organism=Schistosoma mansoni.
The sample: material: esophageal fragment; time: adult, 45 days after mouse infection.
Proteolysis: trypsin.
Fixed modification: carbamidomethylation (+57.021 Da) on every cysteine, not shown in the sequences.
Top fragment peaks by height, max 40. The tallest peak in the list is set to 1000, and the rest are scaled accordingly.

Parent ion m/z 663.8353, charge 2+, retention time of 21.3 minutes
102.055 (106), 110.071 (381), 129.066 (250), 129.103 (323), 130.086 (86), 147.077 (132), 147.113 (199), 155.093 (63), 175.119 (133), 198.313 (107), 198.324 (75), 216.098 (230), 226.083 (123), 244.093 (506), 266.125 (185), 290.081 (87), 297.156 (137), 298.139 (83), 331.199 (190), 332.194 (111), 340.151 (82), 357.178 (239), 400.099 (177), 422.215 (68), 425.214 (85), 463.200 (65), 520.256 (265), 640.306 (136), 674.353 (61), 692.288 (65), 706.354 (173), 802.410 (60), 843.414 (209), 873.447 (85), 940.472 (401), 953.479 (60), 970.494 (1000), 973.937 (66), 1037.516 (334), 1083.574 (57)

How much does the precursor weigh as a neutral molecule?
1325.656 Da, where the mass equals 2 times (m/z − 1.00728).

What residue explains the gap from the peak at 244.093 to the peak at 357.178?
The interval measures 113.085 and matches leucine or isoleucine (L/I), residue mass 113.084.

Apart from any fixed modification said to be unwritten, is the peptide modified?
None to report.

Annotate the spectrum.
{"imm(E)": 102.055, "y1-H2O+": 129.103, "y1-NH3+": 130.086, "y1+": 147.113, "a2+": 216.098, "b2-H2O+": 226.083, "b2+": 244.093, "PAQ internal": 297.156, "y3+": 331.199, "b3-NH3+": 340.151, "b3+": 357.178, "PAQQ internal": 425.214, "PAQQSQ internal": 640.306, "y6+": 674.353, "y7+": 802.410, "y8+": 873.447, "y9-NH3+": 953.479, "y9+": 970.494, "y10+": 1083.574}

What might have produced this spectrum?
NELPAQQSQPSK
Est. probability: 0.99
Could also be: none in contention
Another precursor seems to contribute: ECPPHLQASCK, 2+, precursor 663.80. Ions: b2+ 290.081, y6+ 706.354, y7+ 843.414, y8+ 940.472, y9+ 1037.516